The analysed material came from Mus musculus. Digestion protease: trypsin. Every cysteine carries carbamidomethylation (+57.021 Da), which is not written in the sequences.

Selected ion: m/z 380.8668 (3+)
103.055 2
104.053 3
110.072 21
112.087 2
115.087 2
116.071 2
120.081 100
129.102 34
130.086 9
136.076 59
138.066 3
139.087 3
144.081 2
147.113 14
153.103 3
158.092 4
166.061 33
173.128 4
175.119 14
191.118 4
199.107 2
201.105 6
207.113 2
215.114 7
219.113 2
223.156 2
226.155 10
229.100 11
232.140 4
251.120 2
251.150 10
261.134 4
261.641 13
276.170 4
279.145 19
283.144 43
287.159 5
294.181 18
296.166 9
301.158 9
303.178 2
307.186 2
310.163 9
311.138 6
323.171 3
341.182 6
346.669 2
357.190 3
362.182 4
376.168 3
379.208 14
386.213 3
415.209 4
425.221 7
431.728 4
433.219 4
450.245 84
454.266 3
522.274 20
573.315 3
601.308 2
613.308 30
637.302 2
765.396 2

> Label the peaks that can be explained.
120.081 immonium F; 129.102 y1-H2O; 166.061 b1; 110.072 immonium H; 522.274 y4; 279.145 b2; 294.181 y2; 147.113 y1; 261.641 y4++; 229.100 int PM; 226.155 int PK; 251.150 a2; 310.163 b5++; 301.158 b5-H2O++; 130.086 y1-NH3; 425.221 y3; 341.182 int PKD; 201.105 int PM-CO; 415.209 b7-H2O++; 261.134 b2-H2O; 276.170 y2-H2O; 431.728 y7++; 138.066 a1; 454.266 int LPKD; 376.168 int PMF; 104.053 immonium M; 637.302 y5; 765.396 y6; 601.308 b5-H2O

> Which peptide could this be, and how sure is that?
(fo)-HLPKDPMFK (fairly high, 85%); else anything else (very low, 15%)

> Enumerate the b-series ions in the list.
b1, b2 and b5.